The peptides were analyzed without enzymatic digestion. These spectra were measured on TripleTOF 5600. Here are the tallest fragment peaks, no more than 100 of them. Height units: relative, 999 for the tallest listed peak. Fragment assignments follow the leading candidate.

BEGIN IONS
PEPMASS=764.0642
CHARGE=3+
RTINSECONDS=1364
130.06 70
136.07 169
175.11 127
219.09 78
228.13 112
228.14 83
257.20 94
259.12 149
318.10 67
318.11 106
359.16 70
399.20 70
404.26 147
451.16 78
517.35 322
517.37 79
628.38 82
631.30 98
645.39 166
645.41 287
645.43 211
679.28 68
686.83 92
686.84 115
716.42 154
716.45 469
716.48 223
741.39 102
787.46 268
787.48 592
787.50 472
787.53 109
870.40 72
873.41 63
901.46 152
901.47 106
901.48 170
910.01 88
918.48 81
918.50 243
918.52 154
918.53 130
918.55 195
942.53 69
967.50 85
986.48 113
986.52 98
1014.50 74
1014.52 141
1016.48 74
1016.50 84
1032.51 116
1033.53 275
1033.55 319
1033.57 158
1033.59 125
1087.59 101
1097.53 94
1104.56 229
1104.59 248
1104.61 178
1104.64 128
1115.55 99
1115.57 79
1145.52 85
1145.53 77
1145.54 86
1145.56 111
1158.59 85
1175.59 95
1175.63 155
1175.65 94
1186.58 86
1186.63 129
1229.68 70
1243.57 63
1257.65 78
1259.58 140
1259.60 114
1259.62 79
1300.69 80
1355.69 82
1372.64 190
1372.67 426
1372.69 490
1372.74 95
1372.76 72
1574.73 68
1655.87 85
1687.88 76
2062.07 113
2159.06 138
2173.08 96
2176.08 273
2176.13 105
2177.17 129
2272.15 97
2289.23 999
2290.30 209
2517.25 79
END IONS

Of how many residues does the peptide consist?
A total of 20 residues.

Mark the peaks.
- y1, 175.11
- b2, 228.13
- int ADM, 318.11
- int TAAD, 359.16
- y3, 404.26
- y4, 517.35
- y5-NH3, 628.38
- y5, 645.41
- b12^2+, 686.83
- y6, 716.45
- b6, 741.39
- y7, 787.48
- y16-NH3^2+, 901.47
- y8-NH3, 901.48
- y16^2+, 910.01
- y8, 918.52
- y17^2+, 967.50
- a8, 986.52
- b8, 1014.50
- y9-NH3, 1016.50
- y9, 1033.55
- b9-H2O, 1097.53
- y10, 1104.59
- b9, 1115.55
- y11-NH3, 1158.59
- y11, 1175.63
- b10, 1186.58
- b11, 1257.65
- y12-NH3, 1259.62
- b12, 1372.64
- b14, 1574.73
- y15-H2O, 1687.88
- y19-H2O, 2159.06

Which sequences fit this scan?
1. LNEDLRSWTAADMAAQITKR [99%]

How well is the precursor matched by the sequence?
The theoretical value, m/z 764.0585, yields a relative error of +7.5 ppm.